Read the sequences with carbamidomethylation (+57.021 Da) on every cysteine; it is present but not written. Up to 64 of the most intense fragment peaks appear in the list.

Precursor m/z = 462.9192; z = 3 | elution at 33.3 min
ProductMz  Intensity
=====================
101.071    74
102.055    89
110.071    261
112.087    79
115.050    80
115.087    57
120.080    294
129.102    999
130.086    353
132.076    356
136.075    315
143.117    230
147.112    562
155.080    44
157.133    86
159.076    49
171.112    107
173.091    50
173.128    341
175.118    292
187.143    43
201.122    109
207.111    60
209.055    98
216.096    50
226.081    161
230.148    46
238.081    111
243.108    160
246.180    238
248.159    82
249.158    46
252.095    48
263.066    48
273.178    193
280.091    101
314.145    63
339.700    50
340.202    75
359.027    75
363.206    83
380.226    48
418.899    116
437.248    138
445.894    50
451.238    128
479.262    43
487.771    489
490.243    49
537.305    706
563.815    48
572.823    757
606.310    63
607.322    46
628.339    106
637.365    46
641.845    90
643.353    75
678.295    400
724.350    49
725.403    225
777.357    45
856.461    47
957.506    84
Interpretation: NQAVTNVDRTIR (99%)
Modified residues: none
Chemical formula: C56H99N21O20
Matched intensity: 34%
Cleavages seen: 7 of 11
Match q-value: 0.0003
Measured neutral mass: 1385.736 Da
Residues whose order the peaks leave open: N1-Q2, V7-D8, R9-I11
Marked peaks:
101.071,Imm-Q
112.087,Imm-R-NH3
175.118,y1
226.081,b2-NH3
243.108,b2
273.178,y4 2+
314.145,b3
380.226,y6 2+
437.248,y7 2+
479.262,y8-NH3 2+
487.771,y8 2+
537.305,y9 2+
563.815,y10-H2O 2+
572.823,y10 2+
628.339,y11-NH3 2+
643.353,y5-NH3
856.461,y7-NH3
957.506,y8-NH3

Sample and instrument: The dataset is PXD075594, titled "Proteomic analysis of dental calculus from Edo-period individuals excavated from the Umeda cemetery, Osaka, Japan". Sample conditions: organism: Homo sapiens; material: dental calculus (archaeological). Protease: trypsin. How were the spectra acquired? On Q Exactive Plus, using HCD.